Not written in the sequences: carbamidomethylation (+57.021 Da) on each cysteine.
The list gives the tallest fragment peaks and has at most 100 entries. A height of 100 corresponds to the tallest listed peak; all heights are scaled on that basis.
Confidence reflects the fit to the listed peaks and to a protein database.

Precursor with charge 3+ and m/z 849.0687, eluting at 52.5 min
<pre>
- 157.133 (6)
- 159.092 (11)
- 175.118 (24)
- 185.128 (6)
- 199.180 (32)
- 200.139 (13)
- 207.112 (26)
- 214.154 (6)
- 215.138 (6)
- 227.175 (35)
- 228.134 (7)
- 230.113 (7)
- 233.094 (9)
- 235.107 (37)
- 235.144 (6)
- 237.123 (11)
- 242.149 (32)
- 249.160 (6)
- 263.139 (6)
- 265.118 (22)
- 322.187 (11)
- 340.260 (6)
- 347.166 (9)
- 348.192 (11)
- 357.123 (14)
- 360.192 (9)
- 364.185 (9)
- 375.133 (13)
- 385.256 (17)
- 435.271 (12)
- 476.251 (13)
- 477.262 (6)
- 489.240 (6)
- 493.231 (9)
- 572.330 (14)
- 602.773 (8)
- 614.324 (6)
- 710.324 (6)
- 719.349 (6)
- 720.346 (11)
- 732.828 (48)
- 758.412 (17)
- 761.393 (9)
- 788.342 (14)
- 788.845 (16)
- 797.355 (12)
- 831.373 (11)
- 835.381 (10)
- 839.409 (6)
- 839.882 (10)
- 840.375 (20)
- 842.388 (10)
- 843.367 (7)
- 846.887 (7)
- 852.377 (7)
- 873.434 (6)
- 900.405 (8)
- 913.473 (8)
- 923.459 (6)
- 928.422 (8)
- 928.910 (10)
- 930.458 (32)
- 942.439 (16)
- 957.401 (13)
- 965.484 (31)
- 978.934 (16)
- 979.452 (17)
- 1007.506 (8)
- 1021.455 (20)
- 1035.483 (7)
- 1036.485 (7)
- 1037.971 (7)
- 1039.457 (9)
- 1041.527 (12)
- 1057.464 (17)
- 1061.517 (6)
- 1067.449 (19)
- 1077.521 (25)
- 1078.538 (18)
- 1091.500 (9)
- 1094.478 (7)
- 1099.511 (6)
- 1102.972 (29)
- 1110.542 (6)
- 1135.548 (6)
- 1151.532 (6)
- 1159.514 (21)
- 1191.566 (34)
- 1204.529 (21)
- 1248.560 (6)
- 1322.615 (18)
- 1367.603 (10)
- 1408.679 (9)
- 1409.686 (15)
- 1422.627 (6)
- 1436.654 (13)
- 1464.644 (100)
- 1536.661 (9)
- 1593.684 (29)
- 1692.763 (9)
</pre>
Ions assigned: {"175.118": "y1", "207.112": "a2", "235.107": "b2", "348.192": "b3", "364.185": "int. TYV", "476.251": "b4", "493.231": "int. TYVE", "602.773": "y9++", "732.828": "y11++", "788.342": "y12-H2O++", "788.845": "y12-NH3++", "797.355": "y12++", "846.887": "y13++", "928.422": "y14++", "942.439": "y7", "978.934": "y15++", "1035.483": "y16++", "1039.457": "y8-H2O", "1057.464": "y8", "1099.511": "y17++", "1204.529": "y9", "1367.603": "y10", "1464.644": "y11", "1593.684": "y12", "1692.763": "y13"}
Top candidate: AYIQITYVEPYFDTYEMKDR [99%]
Modifications: none
Precursor mass error: -1.6 ppm
Intensity explained: 34%
Bond coverage: 13 of 19
Precursor neutral mass: 2544.184 Da

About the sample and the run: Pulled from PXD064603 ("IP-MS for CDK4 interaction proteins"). In terms of species, the sample is from Homo sapiens. Digestion of the proteins employed trypsin. Recorded with HCD fragmentation (instrument: Orbitrap Fusion Lumos).